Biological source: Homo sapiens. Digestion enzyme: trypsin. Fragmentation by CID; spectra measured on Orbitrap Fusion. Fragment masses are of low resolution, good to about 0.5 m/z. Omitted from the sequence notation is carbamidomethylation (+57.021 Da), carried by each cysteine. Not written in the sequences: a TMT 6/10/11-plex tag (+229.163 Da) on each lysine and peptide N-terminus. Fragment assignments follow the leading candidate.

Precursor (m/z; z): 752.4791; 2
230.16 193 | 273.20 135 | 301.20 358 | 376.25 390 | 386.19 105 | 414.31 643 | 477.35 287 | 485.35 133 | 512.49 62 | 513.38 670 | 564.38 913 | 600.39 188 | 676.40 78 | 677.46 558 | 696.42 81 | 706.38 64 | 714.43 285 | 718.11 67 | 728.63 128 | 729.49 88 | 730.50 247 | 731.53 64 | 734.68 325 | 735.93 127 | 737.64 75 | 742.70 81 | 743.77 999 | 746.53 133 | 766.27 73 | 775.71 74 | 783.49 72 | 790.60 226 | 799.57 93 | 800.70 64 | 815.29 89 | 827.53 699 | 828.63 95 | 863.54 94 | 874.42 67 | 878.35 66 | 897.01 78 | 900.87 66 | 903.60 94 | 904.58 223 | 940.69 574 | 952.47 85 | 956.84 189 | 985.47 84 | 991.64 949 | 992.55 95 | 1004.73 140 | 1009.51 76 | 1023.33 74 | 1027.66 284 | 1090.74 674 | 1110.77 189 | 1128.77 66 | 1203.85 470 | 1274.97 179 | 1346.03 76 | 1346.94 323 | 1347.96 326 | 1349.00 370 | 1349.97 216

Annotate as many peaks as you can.
a1 = 273.20 | b1 = 301.20 | y1 = 376.25 | a2 = 386.19 | b2 = 414.31 | y2 = 477.35 | a3 = 485.35 | b3 = 513.38 | y3 = 564.38 | b4 = 600.39 | y4 = 677.46 | b5-H2O = 696.42 | b5 = 714.43 | precursor-H2O^2 = 743.77 | y5 = 790.60 | a6 = 799.57 | b6 = 827.53 | b6+i = 828.63 | y6 = 904.58 | b7 = 940.69 | y7 = 991.64 | y7+i = 992.55 | b8-H2O = 1009.51 | b8 = 1027.66 | y8 = 1090.74 | b9-H2O = 1110.77 | b9 = 1128.77 | y9 = 1203.85

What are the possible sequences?
#1 ALVSNLISTK (confident)

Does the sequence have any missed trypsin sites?
Missed sites: 0.

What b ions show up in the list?
b1, b2, b3, b4, b5, b6, b7, b8 and b9.

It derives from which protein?
Nesprin-2 (SYNE2, Q8WXH0), residues 3405 to 3414.

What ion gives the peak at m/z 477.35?
You are looking at y2 at m/z 477.35, which corresponds to the last 2 residues (TK), charge 1+.